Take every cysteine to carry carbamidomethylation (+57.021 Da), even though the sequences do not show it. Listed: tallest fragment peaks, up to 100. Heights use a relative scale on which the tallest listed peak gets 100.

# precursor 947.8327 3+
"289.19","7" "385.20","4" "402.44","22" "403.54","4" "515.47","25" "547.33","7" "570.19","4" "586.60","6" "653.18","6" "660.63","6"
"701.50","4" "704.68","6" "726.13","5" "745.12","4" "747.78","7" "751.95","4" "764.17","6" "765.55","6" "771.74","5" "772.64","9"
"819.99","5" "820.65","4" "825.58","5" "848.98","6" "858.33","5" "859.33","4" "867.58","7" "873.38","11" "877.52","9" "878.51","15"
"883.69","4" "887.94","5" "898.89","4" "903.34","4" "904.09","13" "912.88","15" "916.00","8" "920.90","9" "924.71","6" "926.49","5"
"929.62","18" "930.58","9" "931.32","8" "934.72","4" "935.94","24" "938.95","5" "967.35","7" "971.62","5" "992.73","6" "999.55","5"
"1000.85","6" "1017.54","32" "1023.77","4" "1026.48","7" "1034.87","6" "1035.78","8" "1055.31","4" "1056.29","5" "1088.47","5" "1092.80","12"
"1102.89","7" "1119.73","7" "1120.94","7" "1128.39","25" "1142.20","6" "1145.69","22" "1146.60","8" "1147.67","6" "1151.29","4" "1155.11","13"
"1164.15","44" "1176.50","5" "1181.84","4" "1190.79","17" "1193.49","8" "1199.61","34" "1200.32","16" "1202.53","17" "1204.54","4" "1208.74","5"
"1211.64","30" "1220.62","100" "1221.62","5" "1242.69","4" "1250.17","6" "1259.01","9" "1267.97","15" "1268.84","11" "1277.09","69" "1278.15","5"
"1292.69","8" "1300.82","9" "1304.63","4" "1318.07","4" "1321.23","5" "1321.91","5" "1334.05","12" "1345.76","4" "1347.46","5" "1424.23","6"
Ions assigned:
ion	m/z
y2+	289.19
y3+	402.44
y4+	515.47
y7+	772.64
y8+	873.38
y10+	1017.54
y12+	1145.69
y13+	1292.69
y23++	1151.29
y24++	1199.61
y26++	1300.82
b13+	1208.74
b14+	1321.91
b18++	877.52
b19++	912.88
b22++	1035.78
b25++	1164.15
b26++	1220.62
b27++	1277.09
b28++	1334.05
y10-H2O+	999.55
b19-H2O++	904.09
b25-H2O++	1155.11
b26-H2O++	1211.64
b13-H2O+ or y24-H2O++	1190.79
y3+ iso1	403.54
y12+ iso1	1146.60
Top candidate: GALTTPGSNKPLAIIDM(+15.99)GAGSTDAAIINR
Confidence in the match: 0.99
Mods: oxidation on M17
Theoretical neutral mass: 2840.4702 Da
Mass error: +2.1 ppm

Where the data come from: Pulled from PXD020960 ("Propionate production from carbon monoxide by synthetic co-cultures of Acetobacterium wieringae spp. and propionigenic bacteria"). The study's record names Acetobacterium wieringae and Anaerotignum neopropionicum DSM 3847. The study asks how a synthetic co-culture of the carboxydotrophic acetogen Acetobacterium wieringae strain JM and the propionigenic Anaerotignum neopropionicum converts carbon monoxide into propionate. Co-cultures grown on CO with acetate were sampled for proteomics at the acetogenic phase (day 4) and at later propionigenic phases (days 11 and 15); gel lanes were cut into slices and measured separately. Experimental condition: strain: Acetobacterium wieringae strain JM + Anaerotignum neopropionicum DSM 3847; material: cell pellet; treatment: carbon monoxide with 20 mM acetate; medium: basal medium with 1 mM formate, 0.1 g/L yeast extract, 20 mM acetate, CO/N2/CO2 (50:30:20) headspace; time: day 4; extract: SDS lysate, in-gel trypsin digest; fraction: gel slice 2. The proteins underwent trypsin digestion. Instrument and fragmentation method: LTQ Orbitrap, CID. Expect fragment mass errors of up to 0.5 m/z.